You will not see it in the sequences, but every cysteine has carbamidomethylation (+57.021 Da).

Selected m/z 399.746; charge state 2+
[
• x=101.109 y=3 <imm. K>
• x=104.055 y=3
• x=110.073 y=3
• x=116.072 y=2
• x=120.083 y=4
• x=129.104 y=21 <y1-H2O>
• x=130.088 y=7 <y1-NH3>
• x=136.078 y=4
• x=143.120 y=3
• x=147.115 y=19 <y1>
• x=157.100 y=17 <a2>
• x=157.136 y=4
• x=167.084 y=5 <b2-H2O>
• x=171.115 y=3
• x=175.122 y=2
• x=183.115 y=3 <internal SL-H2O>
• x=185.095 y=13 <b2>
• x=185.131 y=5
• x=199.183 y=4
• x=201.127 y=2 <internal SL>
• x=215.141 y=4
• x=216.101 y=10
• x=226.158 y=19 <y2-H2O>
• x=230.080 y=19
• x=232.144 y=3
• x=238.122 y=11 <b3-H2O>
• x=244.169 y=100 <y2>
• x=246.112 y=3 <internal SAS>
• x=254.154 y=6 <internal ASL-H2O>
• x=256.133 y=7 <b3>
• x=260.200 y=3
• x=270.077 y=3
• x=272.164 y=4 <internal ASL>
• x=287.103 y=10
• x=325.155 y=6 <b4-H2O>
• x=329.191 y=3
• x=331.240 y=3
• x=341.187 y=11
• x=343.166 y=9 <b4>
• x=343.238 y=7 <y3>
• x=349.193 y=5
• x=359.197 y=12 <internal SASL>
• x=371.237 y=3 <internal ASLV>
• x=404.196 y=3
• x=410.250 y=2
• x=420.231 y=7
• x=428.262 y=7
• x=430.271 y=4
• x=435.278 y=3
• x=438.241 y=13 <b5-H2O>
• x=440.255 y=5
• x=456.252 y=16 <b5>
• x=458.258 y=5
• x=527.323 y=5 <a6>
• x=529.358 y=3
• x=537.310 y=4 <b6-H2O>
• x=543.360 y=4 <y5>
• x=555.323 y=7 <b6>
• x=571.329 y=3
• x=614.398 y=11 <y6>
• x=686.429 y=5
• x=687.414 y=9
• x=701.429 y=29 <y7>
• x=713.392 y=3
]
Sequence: PSASLVPK [near certain, 99%]
PTMs: none | Backbone bonds with an ion: 7 of 7 | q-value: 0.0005 | From protein: Alanine--tRNA ligase (alaS, A0A1D2KAI1) | Residues: 26-33 | Neutral mass: 797.477 Da | Residues whose order the peaks leave open: none

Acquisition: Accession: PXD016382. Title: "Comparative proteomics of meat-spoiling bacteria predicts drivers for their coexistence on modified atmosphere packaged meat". Sample details: material: bacterial cells; medium: meat simulation medium; time: exponential growth phase. The enzyme used for digestion was trypsin. Instrument: Q Exactive HF-X; fragmentation: HCD.